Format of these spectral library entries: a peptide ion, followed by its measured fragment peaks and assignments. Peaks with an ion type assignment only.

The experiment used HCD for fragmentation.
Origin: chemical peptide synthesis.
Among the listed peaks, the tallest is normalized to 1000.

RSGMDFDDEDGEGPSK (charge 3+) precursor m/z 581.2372
102.054  104 <imm(E)>
120.081  404 <imm(F)>
129.102  197 <y1-H2O>
130.086  62 <y1-NH3>
147.113  125 <y1>
217.081  57 <internal DE-CO>
231.060  48 <internal DD>
234.144  45 <y2>
235.108  67 <internal DF-CO>
244.092  52 <internal GEG>
245.076  84 <internal DE>
263.102  75 <internal DF>
331.197  125 <y3>
388.219  378 <y4>
404.204  52 <a4>
432.203  189 <b4>
517.267  54 <y5>
547.229  1000 <b5>
574.281  333 <y6>
689.309  494 <y7>
694.298  233 <b6>
800.347  105 <y8-H2O>
809.324  276 <b7>
818.346  125 <y8>
915.362  52 <y9-H2O>
924.351  244 <b8>
933.386  140 <y9>
1048.413  70 <y10>
P(correct): 0.99